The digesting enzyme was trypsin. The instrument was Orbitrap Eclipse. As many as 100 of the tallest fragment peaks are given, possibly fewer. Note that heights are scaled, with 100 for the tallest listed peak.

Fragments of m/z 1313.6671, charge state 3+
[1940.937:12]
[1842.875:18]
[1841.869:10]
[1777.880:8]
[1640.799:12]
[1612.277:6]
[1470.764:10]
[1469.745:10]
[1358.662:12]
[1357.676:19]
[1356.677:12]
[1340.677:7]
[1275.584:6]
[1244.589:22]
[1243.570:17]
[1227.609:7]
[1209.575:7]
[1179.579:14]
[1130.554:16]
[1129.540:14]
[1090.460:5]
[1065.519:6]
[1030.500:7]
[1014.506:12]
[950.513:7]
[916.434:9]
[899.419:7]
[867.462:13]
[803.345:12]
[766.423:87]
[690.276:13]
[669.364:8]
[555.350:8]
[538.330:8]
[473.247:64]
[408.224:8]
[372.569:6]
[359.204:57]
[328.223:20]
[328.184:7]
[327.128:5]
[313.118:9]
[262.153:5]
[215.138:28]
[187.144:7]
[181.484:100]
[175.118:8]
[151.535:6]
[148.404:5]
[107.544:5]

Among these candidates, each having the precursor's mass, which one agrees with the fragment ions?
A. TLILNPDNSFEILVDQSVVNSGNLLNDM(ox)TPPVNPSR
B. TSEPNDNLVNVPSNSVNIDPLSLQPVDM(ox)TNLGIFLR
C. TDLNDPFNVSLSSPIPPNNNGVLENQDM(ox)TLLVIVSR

A, i.e. TLILNPDNSFEILVDQSVVNSGNLLNDM(ox)TPPVNPSR.

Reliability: 0.99
Assignments:
- 175.118: y1
- 262.153: y2
- 359.204: y3
- 473.247: y4
- 669.364: y6
- 766.423: y7
- 867.462: y8
- 1014.506: y9
- 1129.540: y10
- 1243.570: y11
- 1356.677: y12
- 1469.745: y13
- 1640.799: y15
- 1841.869: y17
- 1940.937: y18
- 215.138: b2
- 328.223: b3
- 555.350: b5
- 1357.676: b12
- 1470.764: b13
- 1179.579: y11-CH4SO
- 1777.880: y17-CH4SO
- 538.330: b5-NH3
- 950.513: b9-H2O
- 1227.609: b11-NH3
- 1340.677: b12-NH3
- 187.144: a2
- 327.128: int. NPD
- 328.184: int. LVD
- 408.224: int. PPVN
- 690.276: int. PDNSFE
- 1130.554: y10 M+1
- 1842.875: y17 M+1